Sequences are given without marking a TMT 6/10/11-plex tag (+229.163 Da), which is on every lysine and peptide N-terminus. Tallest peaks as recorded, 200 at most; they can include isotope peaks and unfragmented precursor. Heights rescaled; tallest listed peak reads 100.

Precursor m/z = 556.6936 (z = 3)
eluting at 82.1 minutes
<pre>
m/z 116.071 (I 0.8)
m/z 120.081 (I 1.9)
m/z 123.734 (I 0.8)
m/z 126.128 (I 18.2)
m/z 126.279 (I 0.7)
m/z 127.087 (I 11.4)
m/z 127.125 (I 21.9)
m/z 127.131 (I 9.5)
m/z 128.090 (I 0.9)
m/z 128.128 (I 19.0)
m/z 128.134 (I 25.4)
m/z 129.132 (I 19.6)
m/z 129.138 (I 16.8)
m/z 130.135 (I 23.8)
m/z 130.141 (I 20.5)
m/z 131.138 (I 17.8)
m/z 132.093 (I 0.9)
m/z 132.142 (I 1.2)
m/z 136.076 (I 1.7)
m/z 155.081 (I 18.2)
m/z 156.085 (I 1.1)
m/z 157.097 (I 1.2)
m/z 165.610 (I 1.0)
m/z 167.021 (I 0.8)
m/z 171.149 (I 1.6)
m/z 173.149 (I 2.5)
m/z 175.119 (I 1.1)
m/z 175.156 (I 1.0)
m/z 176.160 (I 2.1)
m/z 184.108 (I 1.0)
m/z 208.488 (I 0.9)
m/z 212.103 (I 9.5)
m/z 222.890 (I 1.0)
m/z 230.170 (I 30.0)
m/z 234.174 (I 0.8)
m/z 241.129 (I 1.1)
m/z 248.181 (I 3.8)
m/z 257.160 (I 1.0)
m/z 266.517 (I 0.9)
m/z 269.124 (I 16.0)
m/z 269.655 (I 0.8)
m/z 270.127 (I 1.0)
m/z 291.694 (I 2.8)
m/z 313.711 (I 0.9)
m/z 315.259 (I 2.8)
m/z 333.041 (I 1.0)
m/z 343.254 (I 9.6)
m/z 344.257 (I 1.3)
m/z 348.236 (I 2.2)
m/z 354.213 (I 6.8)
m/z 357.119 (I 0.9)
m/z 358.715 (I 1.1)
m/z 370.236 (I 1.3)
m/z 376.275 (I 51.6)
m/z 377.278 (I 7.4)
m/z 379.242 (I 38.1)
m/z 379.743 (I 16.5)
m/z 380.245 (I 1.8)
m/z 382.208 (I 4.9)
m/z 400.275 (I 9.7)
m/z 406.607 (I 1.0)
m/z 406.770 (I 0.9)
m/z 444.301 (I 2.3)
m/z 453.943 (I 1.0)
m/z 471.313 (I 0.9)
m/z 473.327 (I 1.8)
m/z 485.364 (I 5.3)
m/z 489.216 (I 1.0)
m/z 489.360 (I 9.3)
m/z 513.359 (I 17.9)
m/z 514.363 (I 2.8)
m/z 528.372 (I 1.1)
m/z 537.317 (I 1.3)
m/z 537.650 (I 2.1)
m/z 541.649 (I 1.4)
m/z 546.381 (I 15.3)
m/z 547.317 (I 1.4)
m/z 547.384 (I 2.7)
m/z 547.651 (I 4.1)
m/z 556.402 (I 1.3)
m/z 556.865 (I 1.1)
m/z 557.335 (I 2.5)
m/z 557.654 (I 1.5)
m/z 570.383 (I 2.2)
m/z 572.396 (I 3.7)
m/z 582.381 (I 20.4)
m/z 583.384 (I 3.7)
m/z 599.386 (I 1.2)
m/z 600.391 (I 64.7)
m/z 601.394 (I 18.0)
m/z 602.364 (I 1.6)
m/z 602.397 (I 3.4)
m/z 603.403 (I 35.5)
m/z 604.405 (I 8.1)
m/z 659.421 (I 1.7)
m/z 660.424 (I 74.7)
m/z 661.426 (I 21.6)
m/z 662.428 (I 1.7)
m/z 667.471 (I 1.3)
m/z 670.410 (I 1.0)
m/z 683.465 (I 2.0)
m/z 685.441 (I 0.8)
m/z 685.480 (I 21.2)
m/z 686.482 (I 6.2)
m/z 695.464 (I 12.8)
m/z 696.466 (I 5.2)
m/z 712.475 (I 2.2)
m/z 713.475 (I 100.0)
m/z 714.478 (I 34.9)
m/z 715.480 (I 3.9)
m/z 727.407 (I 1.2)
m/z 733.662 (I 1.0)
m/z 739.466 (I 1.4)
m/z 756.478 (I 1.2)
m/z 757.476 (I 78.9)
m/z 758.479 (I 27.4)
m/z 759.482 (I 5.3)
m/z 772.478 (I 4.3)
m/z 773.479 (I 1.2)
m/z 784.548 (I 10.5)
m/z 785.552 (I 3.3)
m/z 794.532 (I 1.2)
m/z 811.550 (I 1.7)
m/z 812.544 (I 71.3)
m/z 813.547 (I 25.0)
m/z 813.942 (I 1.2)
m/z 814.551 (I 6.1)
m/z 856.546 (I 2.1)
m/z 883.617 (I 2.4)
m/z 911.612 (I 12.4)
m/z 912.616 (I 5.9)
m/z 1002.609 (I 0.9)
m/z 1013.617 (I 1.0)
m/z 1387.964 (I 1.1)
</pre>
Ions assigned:
mz,ion
376.275,y1+ +K
489.360,y2+ +I
546.381,y3+ +G
603.403,y4+ +G
660.424,y5+ +G
757.476,y6+ +P
379.242,y6++
856.546,y7+ +V
343.254,b1+ +L
400.275,b2+ +G
513.359,b3+ +L
600.391,b4+ +S
713.475,b5+ +L
812.544,b6+ +V
911.612,b7+ +V
528.372,y3-H2O+
582.381,b4-H2O+
695.464,b5-H2O+
794.532,b6-H2O+
315.259,a1+
485.364,a3+
572.396,a4+
685.480,a5+
784.548,a6+
883.617,a7+
127.087,internal PG-CO
155.081,internal PG
212.103,internal PGG
269.124,internal PGGG
382.208,internal PGGGI
230.170,tag ion
126.128,reporter
127.125,reporter
127.131,reporter
128.128,reporter
128.134,reporter
129.132,reporter
129.138,reporter
130.135,reporter
130.141,reporter
131.138,reporter
128.090,internal PG-CO isotope
132.142,reporter isotope
156.085,internal PG isotope
270.127,internal PGGG isotope
344.257,b1+ isotope
377.278,y1+ isotope
379.743,y6++ isotope
380.245,y6++ 2nd isotope
514.363,b3+ isotope
547.384,y3+ isotope
583.384,b4-H2O+ isotope
601.394,b4+ isotope
602.397,b4+ 2nd isotope
604.405,y4+ isotope
661.426,y5+ isotope
662.428,y5+ 2nd isotope
686.482,a5+ isotope
696.466,b5-H2O+ isotope
714.478,b5+ isotope
715.480,b5+ 2nd isotope
758.479,y6+ isotope
759.482,y6+ 2nd isotope
785.552,a6+ isotope
813.547,b6+ isotope
814.551,b6+ 2nd isotope
912.616,b7+ isotope
Sequences that fit:
* LGLSLVVPGGGIK | almost certain, 99%
Modified residues: only the fixed ones; Chemical formula: C72[13C]8H140N16[15N]2O19; Calculated monoisotopic mass: 1667.0751 Da; Error: -9.7 ppm; Matched intensity: 92%; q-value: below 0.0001; From protein: Gamma-soluble NSF attachment protein (NAPG, A0A9L0R669); Protein's organism: Equus caballus; Observed mass: 1667.059 Da; Order taken from the database: none

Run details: Source species: Equus caballus. Sample conditions: strain: Warmblood; material: gluteus medius muscle; mixed groups: myofibrillar myopathy and control horses in one TMT10 set; extract: RIPA buffer protein extract, tryptic peptides. Enzymatic digestion was performed using trypsin. Instrument | Q Exactive HF.